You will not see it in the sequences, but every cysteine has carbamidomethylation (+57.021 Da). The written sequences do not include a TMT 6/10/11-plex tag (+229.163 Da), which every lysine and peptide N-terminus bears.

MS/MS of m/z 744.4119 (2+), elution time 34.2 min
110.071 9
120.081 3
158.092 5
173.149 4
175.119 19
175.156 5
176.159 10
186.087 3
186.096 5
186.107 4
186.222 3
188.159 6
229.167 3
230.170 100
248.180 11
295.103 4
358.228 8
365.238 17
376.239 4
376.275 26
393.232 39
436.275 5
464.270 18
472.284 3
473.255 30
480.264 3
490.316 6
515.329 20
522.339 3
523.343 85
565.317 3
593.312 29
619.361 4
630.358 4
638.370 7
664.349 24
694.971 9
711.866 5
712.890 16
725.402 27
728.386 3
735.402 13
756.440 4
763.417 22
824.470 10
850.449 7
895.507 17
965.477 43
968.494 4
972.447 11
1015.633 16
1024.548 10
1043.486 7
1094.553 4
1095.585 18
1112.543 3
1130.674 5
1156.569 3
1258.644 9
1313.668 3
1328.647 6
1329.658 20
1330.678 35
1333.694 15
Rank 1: YAEAVSDFK, probability 99%
Modified residues: only the fixed ones
Molecular formula: C63[13C]8H108N12[15N]2O20
Precursor mass error: +1.3 ppm
Matched intensity: 60%
Bonds covered: 8 of 8
Neutral mass: 1486.809 Da
Order not shown by the fragments: none
Peak labels: 230.170 intact tag, 523.343 y2, 965.477 b7, 393.232 b1, 593.312 b3, 725.402 y4, 376.275 y1, 664.349 b4, 763.417 b5, 464.270 b2, 1095.585 y8, 365.238 a1, 895.507 y6, 735.402 p-H2O^2+, 1024.548 y7, 824.470 y5, 638.370 y3, 850.449 b6, 436.275 a2, 120.081 immonium F, 565.317 a3, 1112.543 b8

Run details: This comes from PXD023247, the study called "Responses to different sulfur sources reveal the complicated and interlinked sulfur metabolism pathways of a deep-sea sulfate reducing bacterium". The analysed material came from Oceanidesulfovibrio marinus. Experimental condition: run type: fraction series; strain: CS1; material: cells. The peptides come from proteins digested with trypsin. Setup: Q Exactive Plus, HCD.